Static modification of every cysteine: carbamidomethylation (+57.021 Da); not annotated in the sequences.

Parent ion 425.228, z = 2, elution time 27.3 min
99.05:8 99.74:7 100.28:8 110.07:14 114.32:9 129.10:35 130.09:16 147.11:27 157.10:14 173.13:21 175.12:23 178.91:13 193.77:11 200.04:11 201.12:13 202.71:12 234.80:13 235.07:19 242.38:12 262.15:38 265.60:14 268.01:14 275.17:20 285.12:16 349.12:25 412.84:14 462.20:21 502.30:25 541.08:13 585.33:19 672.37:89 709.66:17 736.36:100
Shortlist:
#1 ISM(+15.99)NLQK (confidence 99%)
Mods: oxidation on M3; Formula: C35H64N10O12S; Explained intensity: 58%; Backbone bonds with an ion: 6 of 6; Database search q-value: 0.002; Measured neutral mass: 848.441 Da
Fragment matches:
129.10 y1-H2O
130.09 y1-NH3
147.11 y1
173.13 a2
201.12 b2
275.17 y2
349.12 internal SM(+15.99)N
462.20 b4
502.30 y4
585.33 y5-CH4SO
672.37 y6-CH4SO
736.36 y6

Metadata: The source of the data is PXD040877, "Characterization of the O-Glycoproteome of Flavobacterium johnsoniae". organism=Flavobacterium johnsoniae UW101. The sample: strain: UW101; extract: SDS-PAGE gel bands, trypsin digest. Enzyme: trypsin. The peptides were measured on Orbitrap Fusion Lumos.